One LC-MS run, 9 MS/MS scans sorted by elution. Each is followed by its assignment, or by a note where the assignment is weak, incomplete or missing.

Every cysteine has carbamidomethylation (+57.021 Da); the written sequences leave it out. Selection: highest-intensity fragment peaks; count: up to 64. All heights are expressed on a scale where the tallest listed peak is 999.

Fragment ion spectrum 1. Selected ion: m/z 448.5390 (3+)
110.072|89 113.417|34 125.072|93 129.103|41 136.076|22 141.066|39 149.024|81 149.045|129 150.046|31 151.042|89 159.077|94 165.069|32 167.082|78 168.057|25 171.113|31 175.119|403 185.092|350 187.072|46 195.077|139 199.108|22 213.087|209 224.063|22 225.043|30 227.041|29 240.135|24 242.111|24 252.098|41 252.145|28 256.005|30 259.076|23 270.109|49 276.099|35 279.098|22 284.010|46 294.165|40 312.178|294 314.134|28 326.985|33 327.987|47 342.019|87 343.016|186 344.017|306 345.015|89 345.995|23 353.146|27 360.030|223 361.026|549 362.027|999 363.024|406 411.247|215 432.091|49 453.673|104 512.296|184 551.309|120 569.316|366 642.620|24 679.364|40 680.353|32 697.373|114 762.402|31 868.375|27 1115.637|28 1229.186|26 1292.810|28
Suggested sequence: DPTGEM[+15.9949]QGTVHR
Estimated confidence: 0.99
Mods: oxidation on M6 | Explained intensity: 36% | Protein: Homologous recombination OB-fold protein (HROB, Q8N3J3) | Protein positions: 518-529
Annotated peaks:
110.072,immonium H
175.119,y1
185.092,a2
195.077,b2-H2O
213.087,b2
312.178,y2
314.134,b3
353.146,b4-H2O
411.247,y3
512.296,y4
551.309,y5-H2O
569.316,y5
679.364,y6-H2O
680.353,y6-NH3
697.373,y6

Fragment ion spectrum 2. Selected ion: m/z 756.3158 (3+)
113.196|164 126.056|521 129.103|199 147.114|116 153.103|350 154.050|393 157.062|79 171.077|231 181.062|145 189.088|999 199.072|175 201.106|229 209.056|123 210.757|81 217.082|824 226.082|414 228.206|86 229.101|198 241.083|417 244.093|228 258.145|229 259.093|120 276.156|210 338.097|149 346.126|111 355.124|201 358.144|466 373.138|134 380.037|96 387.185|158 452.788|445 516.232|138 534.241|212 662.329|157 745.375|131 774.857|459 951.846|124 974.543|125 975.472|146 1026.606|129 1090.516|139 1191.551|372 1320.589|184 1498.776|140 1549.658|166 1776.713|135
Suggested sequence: SEENEEPMETDQNAKEEEK picked at isotope +1
Estimated confidence: 0.90
Mods: none | Explained intensity: 65% | Protein: Heat shock 70 kDa protein 4 (HSPA4, P34932) | Protein positions: 503-521
Annotated peaks:
129.103,y1-H2O
147.114,y1
189.088,a2
199.072,b2-H2O
201.106,int(PM-CO)
217.082,b2
226.082,int(EN-H2O)
229.101,int(PM)
241.083,int(EE-H2O)
244.093,int(EN)
258.145,y2-H2O
259.093,int(EE)
276.156,y2
346.126,b3
355.124,int(EEN-H2O)
358.144,int(EPM)
373.138,int(EEN)
387.185,y3-H2O
516.232,y4-H2O
534.241,y4
662.329,y5
774.857,y13(2+)
975.472,y8
1090.516,y9
1191.551,y10
1320.589,y11

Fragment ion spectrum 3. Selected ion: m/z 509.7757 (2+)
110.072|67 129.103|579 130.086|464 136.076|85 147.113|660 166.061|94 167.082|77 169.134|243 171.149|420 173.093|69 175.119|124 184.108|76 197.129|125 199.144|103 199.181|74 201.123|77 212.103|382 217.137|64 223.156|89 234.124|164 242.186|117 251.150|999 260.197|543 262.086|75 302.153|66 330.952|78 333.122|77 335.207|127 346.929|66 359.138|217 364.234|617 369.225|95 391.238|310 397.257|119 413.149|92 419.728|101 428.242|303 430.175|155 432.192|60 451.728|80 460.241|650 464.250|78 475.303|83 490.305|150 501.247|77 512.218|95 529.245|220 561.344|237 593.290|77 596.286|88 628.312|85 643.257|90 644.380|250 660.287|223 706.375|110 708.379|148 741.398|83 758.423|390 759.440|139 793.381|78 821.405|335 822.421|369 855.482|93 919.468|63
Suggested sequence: VPNM[+15.9949]AVMIK
Estimated confidence: 0.99
Mods: oxidation on M4 | Explained intensity: 56% | Protein: Homologous recombination OB-fold protein (HROB, Q8N3J3) | Protein positions: 495-503
Annotated peaks:
129.103,y1-H2O
130.086,y1-NH3
147.113,y1
169.134,a2
197.129,b2
242.186,y2-H2O
260.197,y2
302.153,int(AVM)
333.122,int(NM[+15.9949]A)
359.138,int(PNM[+15.9949])
391.238,y3
428.242,y8-CH4SO(2+)
430.175,int(PNM[+15.9949]A)
432.192,int(NM[+15.9949]AV)
451.728,y8-NH3(2+)
460.241,y8(2+)
490.305,y4
501.247,a5
512.218,b5-NH3
529.245,b5
561.344,y5
628.312,b6
644.380,y6-CH4SO
660.287,int(PNM[+15.9949]AVM)
708.379,y6
758.423,y7-CH4SO
822.421,y7
855.482,y8-CH4SO
919.468,y8

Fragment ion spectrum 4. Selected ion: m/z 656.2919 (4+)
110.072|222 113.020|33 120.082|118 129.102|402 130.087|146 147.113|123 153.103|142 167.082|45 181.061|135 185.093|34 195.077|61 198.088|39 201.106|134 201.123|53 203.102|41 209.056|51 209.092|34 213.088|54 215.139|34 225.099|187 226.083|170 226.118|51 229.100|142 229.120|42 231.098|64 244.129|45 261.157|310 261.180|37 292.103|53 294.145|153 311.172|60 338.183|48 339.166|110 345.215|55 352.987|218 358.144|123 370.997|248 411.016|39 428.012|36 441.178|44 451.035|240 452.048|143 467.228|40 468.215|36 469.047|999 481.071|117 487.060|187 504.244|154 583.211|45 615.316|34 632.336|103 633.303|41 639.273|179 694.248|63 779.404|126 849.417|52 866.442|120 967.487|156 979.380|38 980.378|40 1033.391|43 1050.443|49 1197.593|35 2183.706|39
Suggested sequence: QNLEGDHSDAPMETETSFKNENK picked at isotope +1
Estimated confidence: 0.90
Mods: none | Explained intensity: 44% | Protein: Heat shock 70 kDa protein 4L (HSPA4L, O95757) | Protein positions: 501-523
Annotated peaks:
110.072,immonium H
120.082,immonium F
129.102,y1-H2O
130.087,y1-NH3
147.113,y1
225.099,b2-H2O
226.083,b2-NH3
244.129,y2-NH3
261.157,y2
338.183,b3-H2O
339.166,b3-NH3
358.144,int(PME)
467.228,b4-H2O
468.215,b4-NH3
504.244,y4
615.316,y5-NH3
632.336,y5
639.273,b6-H2O
779.404,y6
849.417,y7-NH3
866.442,y7
967.487,y8
979.380,b9-NH3
980.378,b9-NH3+i
1050.443,b19-H2O(2+)
1197.593,y10

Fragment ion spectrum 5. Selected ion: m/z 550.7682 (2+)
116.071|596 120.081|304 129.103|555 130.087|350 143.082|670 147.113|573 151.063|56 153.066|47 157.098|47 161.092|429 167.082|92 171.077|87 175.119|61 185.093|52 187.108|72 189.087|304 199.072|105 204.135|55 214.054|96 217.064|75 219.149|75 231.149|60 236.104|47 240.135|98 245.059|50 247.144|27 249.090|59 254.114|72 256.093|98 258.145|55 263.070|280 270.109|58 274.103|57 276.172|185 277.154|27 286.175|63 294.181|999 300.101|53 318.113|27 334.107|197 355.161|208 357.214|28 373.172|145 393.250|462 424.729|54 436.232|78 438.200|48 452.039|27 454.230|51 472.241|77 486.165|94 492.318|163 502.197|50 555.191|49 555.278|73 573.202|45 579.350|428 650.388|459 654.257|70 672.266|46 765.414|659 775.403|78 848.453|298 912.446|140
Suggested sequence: STM[+15.9949]DASVVFK
Estimated confidence: 0.99
Mods: oxidation on M3 | Explained intensity: 70% | Protein: Homologous recombination OB-fold protein (HROB, Q8N3J3) | Protein positions: 508-517
Annotated peaks:
120.081,immonium F
129.103,y1-H2O
130.087,y1-NH3
147.113,y1
161.092,a2
171.077,b2-H2O
187.108,int(SV)
189.087,b2
219.149,int(VF-CO)
240.135,int(ASV-H2O)
247.144,int(VF)
249.090,int(TM[+15.9949])
256.093,int(DAS-H2O)
258.145,int(ASV)
263.070,int(M[+15.9949]D)
274.103,int(DAS)
276.172,y2-H2O
277.154,y2-NH3
286.175,int(SVV)
294.181,y2
318.113,b3-H2O
334.107,int(M[+15.9949]DA)
357.214,int(ASVV)
373.172,int(DASV)
393.250,y3
492.318,y4
579.350,y5
650.388,y6
765.414,y7
848.453,y8-CH4SO
912.446,y8

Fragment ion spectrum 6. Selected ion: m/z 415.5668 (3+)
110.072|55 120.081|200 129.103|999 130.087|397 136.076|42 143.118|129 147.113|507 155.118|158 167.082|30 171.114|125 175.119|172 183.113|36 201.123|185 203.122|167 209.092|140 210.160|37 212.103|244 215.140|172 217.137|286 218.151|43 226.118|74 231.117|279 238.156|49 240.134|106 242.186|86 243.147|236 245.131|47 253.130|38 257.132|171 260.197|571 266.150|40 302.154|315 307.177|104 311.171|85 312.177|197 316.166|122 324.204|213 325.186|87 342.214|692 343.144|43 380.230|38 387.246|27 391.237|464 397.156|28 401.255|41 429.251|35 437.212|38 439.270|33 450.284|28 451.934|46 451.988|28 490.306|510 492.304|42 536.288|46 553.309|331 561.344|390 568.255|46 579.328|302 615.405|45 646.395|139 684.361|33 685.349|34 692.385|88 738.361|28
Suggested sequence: NKVPNMAVMIK
Estimated confidence: 0.99
Mods: none | Explained intensity: 71% | Protein: Homologous recombination OB-fold protein (HROB, Q8N3J3) | Protein positions: 493-503
Annotated peaks:
129.103,y1-H2O
130.087,y1-NH3
143.118,int(AV-CO)
147.113,y1
171.114,int(AV)
203.122,int(VM-CO)
212.103,int(PN)
217.137,int(MI-CO)
226.118,b2-NH3
231.117,int(VM)
242.186,y2-H2O
243.147,b2
245.131,int(MI)
260.197,y2
302.154,int(MAV)
311.171,int(VPN)
324.204,b3-H2O
325.186,b3-NH3
342.214,b3
343.144,int(PNM)
391.237,y3
439.270,b4
490.306,y4
536.288,b5-NH3
553.309,b5
561.344,y5
692.385,y6
738.361,b7-NH3

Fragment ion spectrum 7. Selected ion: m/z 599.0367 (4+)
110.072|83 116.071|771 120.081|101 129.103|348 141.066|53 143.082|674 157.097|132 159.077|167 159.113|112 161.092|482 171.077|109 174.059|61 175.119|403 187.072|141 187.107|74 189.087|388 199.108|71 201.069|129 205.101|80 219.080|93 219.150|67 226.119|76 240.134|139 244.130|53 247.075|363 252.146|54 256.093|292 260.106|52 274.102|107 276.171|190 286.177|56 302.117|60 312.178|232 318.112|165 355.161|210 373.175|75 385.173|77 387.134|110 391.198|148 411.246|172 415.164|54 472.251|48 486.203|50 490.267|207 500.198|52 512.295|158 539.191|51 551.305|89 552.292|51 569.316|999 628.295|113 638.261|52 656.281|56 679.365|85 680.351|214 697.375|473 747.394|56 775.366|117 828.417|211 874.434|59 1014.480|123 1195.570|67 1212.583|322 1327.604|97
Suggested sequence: STMDASVVFKDPTGEMQGTVHR
Estimated confidence: 0.99
Mods: none | Explained intensity: 67% | Protein: Homologous recombination OB-fold protein (HROB, Q8N3J3) | Protein positions: 508-529
Annotated peaks:
110.072,immonium H
120.081,immonium F
141.066,int(AS-H2O)
159.077,int(AS)
159.113,int(SV-CO)
161.092,a2
171.077,b2-H2O
175.119,y1
187.072,int(DA)
187.107,int(SV)
189.087,b2
199.108,int(PT)
219.080,int(MD-CO)
244.130,int(KD)
247.075,int(MD)
256.093,int(DAS-H2O)
260.106,int(MQ)
274.102,int(DAS)
276.171,int(FK)
286.177,int(SVV)
302.117,b3-H2O
312.178,y2
318.112,int(MDA)
373.175,int(DASV)
385.173,int(PTGE)
391.198,int(FKD)
411.246,y3
490.267,int(VFKD)
512.295,y4
551.305,y5-H2O
552.292,y5-NH3
569.316,y5
679.365,y6-H2O
680.351,y6-NH3
697.375,y6
828.417,y7
1014.480,y9
1212.583,y11
1327.604,y12

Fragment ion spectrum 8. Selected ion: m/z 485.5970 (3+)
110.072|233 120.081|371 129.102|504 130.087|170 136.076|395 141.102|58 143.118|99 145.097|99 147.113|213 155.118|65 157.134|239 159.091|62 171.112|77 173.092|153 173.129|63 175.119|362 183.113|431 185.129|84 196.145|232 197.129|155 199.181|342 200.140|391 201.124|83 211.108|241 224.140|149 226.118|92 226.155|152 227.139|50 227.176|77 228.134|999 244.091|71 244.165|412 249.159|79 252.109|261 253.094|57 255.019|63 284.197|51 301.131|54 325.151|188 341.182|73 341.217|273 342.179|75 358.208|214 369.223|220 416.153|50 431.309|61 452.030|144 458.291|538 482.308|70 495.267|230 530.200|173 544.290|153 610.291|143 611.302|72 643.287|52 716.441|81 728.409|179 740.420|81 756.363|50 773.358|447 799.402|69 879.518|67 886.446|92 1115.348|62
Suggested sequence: INLNLIYDHNPK picked at isotope +1
Estimated confidence: 0.80
Competing matches: INLN[+0.9840]LIYDHNPK [0.05]
Protein: Elongator complex protein 1 (ELP1, O95163) | Protein positions: 750-761
Annotated peaks (best match):
110.072,immonium H
129.102,y1-H2O
130.087,y1-NH3
136.076,immonium Y
147.113,y1
200.140,a2
211.108,b2-NH3
226.155,y2-H2O
227.139,y2-NH3
228.134,b2
244.165,y2
341.182,y3-NH3
341.217,b3
342.179,int(NLN)
358.208,y3
416.153,int(YDH)
495.267,y4
530.200,int(YDHN)
610.291,y5
773.358,y6
886.446,y7

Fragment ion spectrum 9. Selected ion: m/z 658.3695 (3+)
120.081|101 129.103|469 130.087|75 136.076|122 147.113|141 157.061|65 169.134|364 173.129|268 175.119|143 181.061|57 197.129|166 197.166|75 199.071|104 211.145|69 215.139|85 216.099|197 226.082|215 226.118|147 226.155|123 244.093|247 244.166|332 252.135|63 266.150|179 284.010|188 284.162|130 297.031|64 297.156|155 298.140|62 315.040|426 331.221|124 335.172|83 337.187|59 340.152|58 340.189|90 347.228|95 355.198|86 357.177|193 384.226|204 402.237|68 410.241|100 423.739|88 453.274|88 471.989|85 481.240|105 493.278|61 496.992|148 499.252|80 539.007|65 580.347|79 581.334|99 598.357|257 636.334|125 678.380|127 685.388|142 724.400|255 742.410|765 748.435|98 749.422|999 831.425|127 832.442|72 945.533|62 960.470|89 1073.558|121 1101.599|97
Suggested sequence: IPLQPQAPVSSIGSPVGTPK
Estimated confidence: 0.90
Mods: none | Explained intensity: 38% | Protein: Homologous recombination OB-fold protein (HROB, Q8N3J3) | Protein positions: 338-357
Annotated peaks:
129.103,y1-H2O
130.087,y1-NH3
147.113,y1
211.145,b2
226.155,y2-H2O
244.166,y2
266.150,int(PVS-H2O)
284.162,int(PVS)
297.156,int(PQA)
355.198,int(APVS)
384.226,y4-H2O
402.237,y4
493.278,int(PQAPV)
580.347,y6-H2O
581.334,y6-NH3
598.357,y6
685.388,y7
724.400,y8-H2O
742.410,y8
748.435,b7
1101.599,b11-NH3

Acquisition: Taxonomy: Homo sapiens. Digest: trypsin. Fragmentation by HCD.